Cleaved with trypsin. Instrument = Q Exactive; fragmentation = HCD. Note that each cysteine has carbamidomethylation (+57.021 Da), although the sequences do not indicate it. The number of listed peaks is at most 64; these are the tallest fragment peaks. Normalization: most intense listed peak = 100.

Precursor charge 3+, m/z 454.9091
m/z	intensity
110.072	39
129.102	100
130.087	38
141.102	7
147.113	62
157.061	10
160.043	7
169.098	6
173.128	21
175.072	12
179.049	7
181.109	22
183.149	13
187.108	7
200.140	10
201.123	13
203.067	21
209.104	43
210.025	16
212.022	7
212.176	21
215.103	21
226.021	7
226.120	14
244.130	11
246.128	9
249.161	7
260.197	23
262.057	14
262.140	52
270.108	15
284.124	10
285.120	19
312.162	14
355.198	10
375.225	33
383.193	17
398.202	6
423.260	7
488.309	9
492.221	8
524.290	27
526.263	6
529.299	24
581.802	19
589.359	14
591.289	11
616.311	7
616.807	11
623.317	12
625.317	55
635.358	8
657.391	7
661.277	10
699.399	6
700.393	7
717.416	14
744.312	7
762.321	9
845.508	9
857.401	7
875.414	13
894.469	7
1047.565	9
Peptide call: ISDSDKQTILDK
Assignment confidence: confident, 99%
Mass error: +1.2 ppm | Bonds covered: 10 of 11 | Neutral mass: 1361.705 Da | Order not fixed by the main ion series: S4-D5
Annotation:
ion	m/z
y1	147.113
y2	262.140
y3	375.225
y4	488.309
y5	589.359
y6	717.416
y7	845.508
y7^2	423.260
y9	1047.565
y9^2	524.290
y10^2	581.802
y11^2	625.317
b2	201.123
b8	875.414
y1-H2O	129.102
y1-NH3	130.087
y2-H2O	244.130
y6-H2O	699.399
y6-NH3	700.393
y11-H2O^2	616.311
y11-NH3^2	616.807
b8-H2O	857.401
a2	173.128
int(SD-CO)	175.072
int(SD)	203.067